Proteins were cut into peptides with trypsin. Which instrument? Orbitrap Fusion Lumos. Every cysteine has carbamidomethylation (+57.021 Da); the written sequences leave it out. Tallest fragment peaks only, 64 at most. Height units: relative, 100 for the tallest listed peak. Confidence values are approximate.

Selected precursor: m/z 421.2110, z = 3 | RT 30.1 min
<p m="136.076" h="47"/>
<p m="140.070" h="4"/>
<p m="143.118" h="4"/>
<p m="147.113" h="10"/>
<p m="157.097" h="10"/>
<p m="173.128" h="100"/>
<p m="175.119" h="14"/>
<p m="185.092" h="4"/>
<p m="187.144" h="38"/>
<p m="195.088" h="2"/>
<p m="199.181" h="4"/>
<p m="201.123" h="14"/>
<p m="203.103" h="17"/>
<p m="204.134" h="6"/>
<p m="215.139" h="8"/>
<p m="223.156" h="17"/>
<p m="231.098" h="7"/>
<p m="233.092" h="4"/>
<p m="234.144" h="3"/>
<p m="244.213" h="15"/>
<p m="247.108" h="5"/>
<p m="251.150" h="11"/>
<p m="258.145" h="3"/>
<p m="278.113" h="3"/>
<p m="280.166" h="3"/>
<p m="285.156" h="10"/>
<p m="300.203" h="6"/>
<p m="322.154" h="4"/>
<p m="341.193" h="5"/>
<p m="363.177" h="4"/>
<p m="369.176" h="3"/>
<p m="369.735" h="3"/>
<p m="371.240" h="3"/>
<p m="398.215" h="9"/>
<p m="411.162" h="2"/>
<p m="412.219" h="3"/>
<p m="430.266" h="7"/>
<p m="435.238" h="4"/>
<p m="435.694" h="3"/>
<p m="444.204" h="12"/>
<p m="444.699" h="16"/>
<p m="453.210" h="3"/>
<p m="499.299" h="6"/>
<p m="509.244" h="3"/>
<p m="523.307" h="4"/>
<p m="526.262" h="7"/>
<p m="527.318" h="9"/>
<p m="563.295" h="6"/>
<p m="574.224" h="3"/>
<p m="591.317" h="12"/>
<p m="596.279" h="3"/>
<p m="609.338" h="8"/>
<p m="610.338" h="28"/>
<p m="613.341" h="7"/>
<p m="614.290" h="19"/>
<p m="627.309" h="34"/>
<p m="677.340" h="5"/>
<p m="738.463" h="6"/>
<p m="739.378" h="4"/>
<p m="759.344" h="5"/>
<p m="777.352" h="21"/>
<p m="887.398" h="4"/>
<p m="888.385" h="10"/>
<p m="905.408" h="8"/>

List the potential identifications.
SIGVQYSEGHGK (0.99)

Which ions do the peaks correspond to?
136.076 -> immonium Y, 147.113 -> y1, 157.097 -> internal GV, 173.128 -> a2, 195.088 -> internal GH, 201.123 -> b2, 204.134 -> y2, 258.145 -> b3, 285.156 -> internal GVQ, 341.193 -> y3, 398.215 -> y4, 411.162 -> internal SEGH, 444.204 -> y8-H2O++, 444.699 -> y8-NH3++, 453.210 -> y8++, 509.244 -> y5-H2O, 596.279 -> y6-H2O, 614.290 -> y6, 759.344 -> y7-H2O, 777.352 -> y7, 887.398 -> y8-H2O, 888.385 -> y8-NH3, 905.408 -> y8

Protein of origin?
Haloacid dehalogenase-like hydrolase domain-containing protein (EHI_153750, C4LSF5), residues 187 to 198.

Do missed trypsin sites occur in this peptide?
No.

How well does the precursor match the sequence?
The calculated m/z is 421.2106, so the error is +1.0 ppm.

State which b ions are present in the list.
b2 and b3.